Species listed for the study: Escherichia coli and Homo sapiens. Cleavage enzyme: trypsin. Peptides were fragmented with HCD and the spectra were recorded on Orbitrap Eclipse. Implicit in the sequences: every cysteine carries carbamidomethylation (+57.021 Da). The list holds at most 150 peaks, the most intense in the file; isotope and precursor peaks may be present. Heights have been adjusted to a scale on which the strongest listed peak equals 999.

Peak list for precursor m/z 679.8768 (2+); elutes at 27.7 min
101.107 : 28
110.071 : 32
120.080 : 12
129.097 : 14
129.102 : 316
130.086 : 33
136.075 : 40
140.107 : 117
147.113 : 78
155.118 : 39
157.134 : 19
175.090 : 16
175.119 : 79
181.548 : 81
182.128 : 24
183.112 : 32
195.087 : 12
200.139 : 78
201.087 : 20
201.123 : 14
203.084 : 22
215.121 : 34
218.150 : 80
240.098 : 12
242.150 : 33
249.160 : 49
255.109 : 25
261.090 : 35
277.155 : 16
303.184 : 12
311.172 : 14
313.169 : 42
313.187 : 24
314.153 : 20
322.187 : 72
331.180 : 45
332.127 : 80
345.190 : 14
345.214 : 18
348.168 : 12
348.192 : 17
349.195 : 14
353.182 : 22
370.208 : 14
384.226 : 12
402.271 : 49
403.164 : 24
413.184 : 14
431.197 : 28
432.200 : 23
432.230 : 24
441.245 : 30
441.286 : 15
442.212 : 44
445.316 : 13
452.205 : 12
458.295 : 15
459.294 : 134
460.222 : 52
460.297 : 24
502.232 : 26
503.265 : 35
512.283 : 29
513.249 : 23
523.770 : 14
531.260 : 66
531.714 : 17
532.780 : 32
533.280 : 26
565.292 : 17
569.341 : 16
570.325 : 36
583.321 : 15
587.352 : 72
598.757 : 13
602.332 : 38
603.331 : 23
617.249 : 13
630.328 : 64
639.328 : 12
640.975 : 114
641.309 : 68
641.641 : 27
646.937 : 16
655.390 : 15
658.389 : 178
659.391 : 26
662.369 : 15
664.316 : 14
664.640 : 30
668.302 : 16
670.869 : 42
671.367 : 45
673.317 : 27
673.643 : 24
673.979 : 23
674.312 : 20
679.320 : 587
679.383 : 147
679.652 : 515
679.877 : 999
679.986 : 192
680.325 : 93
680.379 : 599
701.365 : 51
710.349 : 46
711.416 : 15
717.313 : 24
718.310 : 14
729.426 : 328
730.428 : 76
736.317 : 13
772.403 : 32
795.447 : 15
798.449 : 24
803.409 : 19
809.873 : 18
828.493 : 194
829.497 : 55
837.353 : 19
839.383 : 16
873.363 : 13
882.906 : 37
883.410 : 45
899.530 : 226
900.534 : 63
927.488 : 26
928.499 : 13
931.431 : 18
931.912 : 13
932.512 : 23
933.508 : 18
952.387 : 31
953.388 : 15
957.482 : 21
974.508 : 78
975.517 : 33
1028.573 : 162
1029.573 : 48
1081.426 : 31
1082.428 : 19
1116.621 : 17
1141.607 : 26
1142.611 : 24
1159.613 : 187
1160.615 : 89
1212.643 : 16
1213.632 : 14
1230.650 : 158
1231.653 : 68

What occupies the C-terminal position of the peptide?
K (lysine).

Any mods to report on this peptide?
Yes, namely propionylation on K11.

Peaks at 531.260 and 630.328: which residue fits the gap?
The match is valine (V): gap 99.068, residue mass 99.068.

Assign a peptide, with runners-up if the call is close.
KAMEAVAAQGK(prop)AK
Reliability: 0.90

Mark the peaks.
147.11 -> y1, 218.15 -> y2, 402.27 -> y3, 459.29 -> y4, 587.35 -> y5, 658.39 -> y6, 729.43 -> y7, 828.49 -> y8, 899.53 -> y9, 1028.57 -> y10, 1159.61 -> y11, 1230.65 -> y12, 200.14 -> b2, 331.18 -> b3, 460.22 -> b4, 531.26 -> b5, 630.33 -> b6, 701.37 -> b7, 772.40 -> b8, 957.48 -> b10, 1141.61 -> b11, 1212.64 -> b12, 129.10 -> y1-H2O, 130.09 -> y1-NH3, 201.12 -> y2-NH3, 570.33 -> y5-NH3, 182.13 -> b2-H2O, 183.11 -> b2-NH3, 313.17 -> b3-H2O, 314.15 -> b3-NH3, 442.21 -> b4-H2O, 513.25 -> b5-H2O, 101.11 -> a1, 303.18 -> a3, 432.23 -> a4, 503.27 -> a5, 602.33 -> a6, 670.87 -> p-H2O^2, 671.37 -> p-NH3^2, 679.88 -> p^2, 175.09 -> internal-AM-CO, 201.09 -> internal-EA, 203.08 -> internal-AM, 242.15 -> internal-GK(prop), 261.09 -> internal-ME, 313.19 -> internal-GK(prop)A, 332.13 -> internal-AME, 370.21 -> internal-QGK(prop), 403.16 -> internal-AMEA, 431.20 -> internal-MEAV, 441.25 -> internal-AQGK(prop), 460.30 -> y4 13C, 603.33 -> a6 13C, 659.39 -> y6 13C, 680.38 -> p^2 13C, 730.43 -> y7 13C, 829.50 -> y8 13C, 900.53 -> y9 13C, 1029.57 -> y10 13C, 1142.61 -> b11 13C, 1160.62 -> y11 13C, 1231.65 -> y12 13C

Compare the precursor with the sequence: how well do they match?
Calc. m/z 679.8767, error +0.2 ppm.

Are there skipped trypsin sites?
missed=1; after K1.

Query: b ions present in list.
b2, b3, b4, b5, b6, b7, b8, b10, b11 and b12.